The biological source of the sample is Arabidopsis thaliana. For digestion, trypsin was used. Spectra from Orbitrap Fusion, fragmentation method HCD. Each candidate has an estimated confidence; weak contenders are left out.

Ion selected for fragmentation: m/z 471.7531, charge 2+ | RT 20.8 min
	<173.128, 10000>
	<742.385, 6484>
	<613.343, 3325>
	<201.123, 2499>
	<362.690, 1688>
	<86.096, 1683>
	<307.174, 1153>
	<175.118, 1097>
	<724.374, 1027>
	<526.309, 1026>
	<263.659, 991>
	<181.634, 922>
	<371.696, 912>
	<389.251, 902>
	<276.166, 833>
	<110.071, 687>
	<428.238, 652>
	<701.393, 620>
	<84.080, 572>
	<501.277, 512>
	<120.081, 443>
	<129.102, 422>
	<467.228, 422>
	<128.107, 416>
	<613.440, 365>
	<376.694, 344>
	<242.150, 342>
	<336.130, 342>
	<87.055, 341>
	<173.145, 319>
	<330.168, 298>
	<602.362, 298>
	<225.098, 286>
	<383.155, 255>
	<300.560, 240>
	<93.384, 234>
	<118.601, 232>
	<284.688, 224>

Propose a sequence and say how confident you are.
SIESHLTR (prob. 0.99)

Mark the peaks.
173.128 is a2, 742.385 is y6, 613.343 is y5, 201.123 is b2, 362.690 is y6-18(2+), 86.096 is Imm-L/I, 307.174 is y5(2+), 175.118 is y1, 724.374 is y6-18, 526.309 is y4, 263.659 is y4(2+), 371.696 is y6(2+), 389.251 is y3, 276.166 is y2, 110.071 is Imm-H, 428.238 is y7(2+), 467.228 is int(IESH), 330.168 is b3, 225.098 is int(SH)

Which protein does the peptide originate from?
Chromatin modification-related protein EAF1 A (EAF1A, F4J7T3), residues 741 to 748; it is shared, with other genes numbering 8.